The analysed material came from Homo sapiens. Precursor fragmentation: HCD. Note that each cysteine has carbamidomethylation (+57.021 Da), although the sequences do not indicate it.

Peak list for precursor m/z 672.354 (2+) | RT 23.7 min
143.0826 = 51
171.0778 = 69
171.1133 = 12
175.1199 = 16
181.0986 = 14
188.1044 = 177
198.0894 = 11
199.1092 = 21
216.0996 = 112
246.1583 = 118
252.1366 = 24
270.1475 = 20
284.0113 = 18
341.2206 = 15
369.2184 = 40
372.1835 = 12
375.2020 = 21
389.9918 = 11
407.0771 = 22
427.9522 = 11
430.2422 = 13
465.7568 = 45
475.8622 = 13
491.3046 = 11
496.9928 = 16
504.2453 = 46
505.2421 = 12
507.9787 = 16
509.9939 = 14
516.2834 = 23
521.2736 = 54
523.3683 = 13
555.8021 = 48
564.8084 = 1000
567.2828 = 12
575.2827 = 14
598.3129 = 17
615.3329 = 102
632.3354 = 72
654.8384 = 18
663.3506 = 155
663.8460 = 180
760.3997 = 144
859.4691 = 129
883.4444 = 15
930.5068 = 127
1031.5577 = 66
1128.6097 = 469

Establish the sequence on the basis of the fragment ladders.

The precursor m/z of 672.354 at charge 2+ translates to a neutral mass of 1342.693 Da.

In the y series, reading runs from the C-terminus and begins at water plus a proton (19.018):
y1 175.1199: +156.1021 = R
y2 246.1583: +71.0384 = A
y3 375.2020: +129.0437 = E
y4 504.2453: +129.0433 = E
y5 632.3354: +128.0901 = K
y6 760.3997: +128.0643 = Q
y7 859.4691: +99.0694 = V
y8 930.5068: +71.0377 = A
y9 1031.5577: +101.0509 = T
y10 1128.6097: +97.0520 = P
How far from the last y ion to MH+? 215.09 = possibly N + T, or Q + S

That gives [gap 215.09]PTAVQKEEAR; these steps do not settle the rest.

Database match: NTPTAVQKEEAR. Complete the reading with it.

NT weighs 215.091, for the gap of 215.09.
Total: 1342.684 Da calculated, 1342.693 Da from the precursor.

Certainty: 0.99
Fragment ions: 171.11 is int AV; 175.12 is y1; 181.10 is int TP-H2O; 188.10 is a2; 198.09 is b2-H2O; 199.11 is int TP; 216.10 is b2; 246.16 is y2; 252.14 is int PTA-H2O; 270.15 is int PTA; 369.22 is int PTAV; 375.20 is y3; 430.24 is y7^2; 465.76 is y8^2; 504.25 is y4; 516.28 is y9^2; 555.80 is y10-H2O^2; 564.81 is y10^2; 567.28 is b6-NH3; 615.33 is y11^2; 632.34 is y5; 663.35 is precursor-H2O^2; 663.85 is precursor-NH3^2; 760.40 is y6; 859.47 is y7; 930.51 is y8; 1031.56 is y9; 1128.61 is y10